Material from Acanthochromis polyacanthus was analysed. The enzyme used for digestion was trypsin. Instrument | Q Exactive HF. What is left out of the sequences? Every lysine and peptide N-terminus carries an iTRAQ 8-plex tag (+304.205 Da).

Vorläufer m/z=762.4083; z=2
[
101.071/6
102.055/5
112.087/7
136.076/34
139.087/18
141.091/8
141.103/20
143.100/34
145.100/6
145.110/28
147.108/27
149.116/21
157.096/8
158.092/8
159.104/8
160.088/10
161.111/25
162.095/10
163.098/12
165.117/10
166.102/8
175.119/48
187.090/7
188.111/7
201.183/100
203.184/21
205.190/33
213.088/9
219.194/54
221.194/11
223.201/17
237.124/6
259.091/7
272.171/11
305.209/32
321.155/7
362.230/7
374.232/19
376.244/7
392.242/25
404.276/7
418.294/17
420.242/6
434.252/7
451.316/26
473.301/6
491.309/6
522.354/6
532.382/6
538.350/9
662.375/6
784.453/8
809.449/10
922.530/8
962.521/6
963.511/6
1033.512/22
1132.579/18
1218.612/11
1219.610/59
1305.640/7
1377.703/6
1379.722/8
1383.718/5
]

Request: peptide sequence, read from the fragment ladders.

The uncharged mass of the precursor at m/z 762.4083 (2+) is 1522.802 Da.

The y series is read from the C-terminus and starts from water plus a proton (19.018):
y1 175.119: +156.101 = R
y ion 1033.512: +858.393 = an open gap
y ion 1132.579: +99.067 = V
Last y ion to MH+: 391.23 = S with the terminal +304.21

The b series goes from the N-terminus, and its starting value is a proton (1.007):
b1 392.242: +391.235 = S with the terminal +304.21
b2 491.309: +99.067 = V
b ion 662.375: +171.066 = tentatively G + N, order unknown
b ion 809.449: +147.074 = F
b ion 922.530: +113.081 = L/I

Joining the ladders at b 922.530 and y 175.119: 427.17 = an open gap

Result: SV<gap 171.066>FL<gap 427.17>R, incomplete where a mass is shown. L stands for leucine or isoleucine, which have the same mass.

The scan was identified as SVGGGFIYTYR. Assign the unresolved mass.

171.066 = GGG (calculated 171.064)
427.17 = YTY (calculated 427.174)
Total: 1522.809 Da calculated, 1522.802 Da from the precursor.

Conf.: confident
Peak labels: 112.087 is imm. R-NH3 | 136.076 is imm. Y | 158.092 is y1-NH3 | 175.119 is y1 | 321.155 is y2-NH3 | 392.242 is b1 | 473.301 is b2-H2O | 491.309 is b2 | 662.375 is b5 | 809.449 is b6 | 922.530 is b7 | 1033.512 is y9 | 1132.579 is y10